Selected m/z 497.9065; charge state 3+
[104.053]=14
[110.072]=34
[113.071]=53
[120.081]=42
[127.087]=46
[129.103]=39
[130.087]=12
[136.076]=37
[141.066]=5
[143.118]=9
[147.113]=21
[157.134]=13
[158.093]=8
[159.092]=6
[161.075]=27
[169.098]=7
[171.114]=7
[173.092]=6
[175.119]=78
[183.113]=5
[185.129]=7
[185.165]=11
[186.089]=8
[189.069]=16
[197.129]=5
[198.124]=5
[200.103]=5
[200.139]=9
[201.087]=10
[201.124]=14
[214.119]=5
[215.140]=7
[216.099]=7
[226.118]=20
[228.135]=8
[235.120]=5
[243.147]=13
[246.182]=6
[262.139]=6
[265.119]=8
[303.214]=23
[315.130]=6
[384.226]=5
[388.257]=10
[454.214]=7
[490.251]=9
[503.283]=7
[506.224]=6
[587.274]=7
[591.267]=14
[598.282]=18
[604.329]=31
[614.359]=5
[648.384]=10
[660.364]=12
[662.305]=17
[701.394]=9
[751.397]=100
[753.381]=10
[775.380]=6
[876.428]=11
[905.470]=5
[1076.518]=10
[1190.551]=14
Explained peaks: 175.119 -> y1, 303.214 -> y2, 454.214 -> y3, 591.267 -> y4, 662.305 -> y5, 775.380 -> y6, 876.428 -> y7, 1076.518 -> y9, 1190.551 -> y10, 189.069 -> b2, 158.093 -> y1-NH3, 587.274 -> y10-NH3++, 161.075 -> a2, 315.130 -> internal-NAE, 104.053 -> imm(M), 110.072 -> imm(H)
Proposed sequence: GMINAETLAHC(+47.98)KR
Match confidence: probable
Precursor error: +0.5 ppm
Measured neutral mass: 1490.698 Da

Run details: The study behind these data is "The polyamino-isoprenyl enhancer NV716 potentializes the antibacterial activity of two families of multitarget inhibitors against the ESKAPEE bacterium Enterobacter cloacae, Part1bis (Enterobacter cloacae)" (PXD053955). Derived from Enterobacter cloacae. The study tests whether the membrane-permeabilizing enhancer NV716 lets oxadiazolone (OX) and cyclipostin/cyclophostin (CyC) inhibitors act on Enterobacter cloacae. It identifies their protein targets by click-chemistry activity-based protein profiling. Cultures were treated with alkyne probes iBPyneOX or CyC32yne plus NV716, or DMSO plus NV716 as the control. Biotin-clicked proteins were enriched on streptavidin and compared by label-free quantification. Sample details: strain: ATCC 23355; material: cell lysate; extract: streptavidin enrichment of click-labelled proteins. The enzyme used for digestion was trypsin. Note that the instrument was Q Exactive Plus. Multiply charged fragments may be listed at their singly charged m/z, since the data were charge-deconvoluted.